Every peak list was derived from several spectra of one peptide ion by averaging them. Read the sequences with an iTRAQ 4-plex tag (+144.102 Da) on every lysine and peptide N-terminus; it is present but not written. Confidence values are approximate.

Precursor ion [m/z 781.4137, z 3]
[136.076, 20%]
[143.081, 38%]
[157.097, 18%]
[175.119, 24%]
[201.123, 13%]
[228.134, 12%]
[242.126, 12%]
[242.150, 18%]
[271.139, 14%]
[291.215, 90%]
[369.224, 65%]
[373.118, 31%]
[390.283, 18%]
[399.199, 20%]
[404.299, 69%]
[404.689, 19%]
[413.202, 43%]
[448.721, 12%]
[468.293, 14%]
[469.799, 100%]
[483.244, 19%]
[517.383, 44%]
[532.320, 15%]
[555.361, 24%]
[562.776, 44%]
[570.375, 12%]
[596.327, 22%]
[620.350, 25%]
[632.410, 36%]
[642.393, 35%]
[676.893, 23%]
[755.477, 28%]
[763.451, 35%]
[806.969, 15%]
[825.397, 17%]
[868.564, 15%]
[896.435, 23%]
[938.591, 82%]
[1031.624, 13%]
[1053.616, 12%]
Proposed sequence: SHNLNDAIDLNDIMDLLK [0.99]
Modifications: only the fixed ones
Formula: C95[13C]6H168N26[15N]2O33S
Monoisotopic mass: 2341.2191 Da
Cleavages seen: 10 of 17
Annotated peaks: y(1) (291.215) | y(2) (404.299) | y(3) (517.383) | y(4) (632.410) | y(5) (763.451) | b(3) (483.244) | b(3)^2 (242.126) | b(4) (596.327) | b(6) (825.397) | b(6)^2 (413.202) | b(7) (896.435) | b(7)^2 (448.721) | b(9)^2 (562.776) | b(6)-17^2 (404.689) | internal NL (228.134)

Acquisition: The sample material stems from Plasmodium falciparum. Frag. method: HCD.